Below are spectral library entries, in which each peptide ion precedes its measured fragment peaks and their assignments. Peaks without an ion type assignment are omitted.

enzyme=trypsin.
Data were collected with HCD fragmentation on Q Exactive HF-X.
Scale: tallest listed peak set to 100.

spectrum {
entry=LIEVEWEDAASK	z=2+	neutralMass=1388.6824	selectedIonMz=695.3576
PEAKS
[199.183, 100.0] "a2"
[227.178, 50.8] "b2"
[234.148, 8.1] "y2"
[258.110, 12.9] "int. DAA"
[356.223, 26.8] "b3"
[376.225, 11.4] "y4"
[491.253, 10.9] "y5"
[620.298, 14.0] "y6"
[806.378, 24.1] "y7"
[935.423, 23.8] "y8"
[1034.490, 21.1] "y9"
[1163.536, 35.4] "y10"
}
Confidence in the match: 99%

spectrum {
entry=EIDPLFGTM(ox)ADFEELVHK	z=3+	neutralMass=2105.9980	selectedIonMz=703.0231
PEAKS
[120.083, 25.5] "imm(F)"
[129.104, 13.8] "y1-H2O"
[147.115, 33.2] "y1"
[215.142, 100.0] "a2"
[225.126, 38.9] "b2-H2O"
[243.136, 24.3] "b2"
[284.175, 29.6] "y2"
[326.175, 21.4] "int. IDP"
[340.155, 20.1] "b3-H2O"
[437.209, 26.4] "b4-H2O"
[696.835, 13.9] "y12 2+"
[770.370, 28.4] "y13 2+"
[875.438, 20.9] "y15 2+"
[1016.518, 13.7] "y8"
[1087.551, 16.2] "y9"
}
Confidence in the match: 90%

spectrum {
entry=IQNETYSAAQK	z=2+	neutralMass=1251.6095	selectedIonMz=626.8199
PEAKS
[129.104, 100.0] "y1-H2O"
[136.078, 39.0] "imm(Y)"
[147.115, 11.3] "y1"
[225.126, 13.6] "b2-NH3"
[242.153, 45.1] "b2"
[504.285, 21.6] "y5"
[561.271, 13.1] "y10-H2O 2+"
[667.353, 17.2] "y6"
[768.399, 24.0] "y7"
[897.443, 12.1] "y8"
[1011.488, 66.2] "y9"
[1122.525, 13.2] "y10-NH3"
}
Confidence in the match: 99%

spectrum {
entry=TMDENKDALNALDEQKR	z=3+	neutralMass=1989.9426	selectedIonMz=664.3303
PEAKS
[175.121, 22.5] "y1"
[205.103, 100.0] "a2"
[233.099, 31.1] "b2"
[338.181, 10.2] "y5 2+"
[348.126, 13.1] "b3"
[358.176, 24.5] "int. NKD"
[394.722, 15.8] "y6 2+"
[430.242, 12.3] "y7 2+"
[431.279, 9.6] "y3"
[560.323, 25.7] "y4"
[566.759, 10.3] "b10 2+"
[586.965, 10.5] "y15 3+"
[630.650, 11.6] "y16 3+"
[658.659, 14.9] "precursor-NH3 3+"
[675.351, 74.0] "y5"
[757.911, 14.3] "y13 2+"
[788.437, 47.1] "y6"
[822.431, 15.7] "y14 2+"
[859.476, 28.1] "y7"
[871.434, 24.4] "y15-NH3 2+"
[879.946, 78.8] "y15 2+"
[900.419, 9.6] "b16-NH3 2+"
[905.378, 21.4] "b8"
[973.518, 34.7] "y8"
[1018.462, 13.3] "b9"
}
Confidence in the match: 99%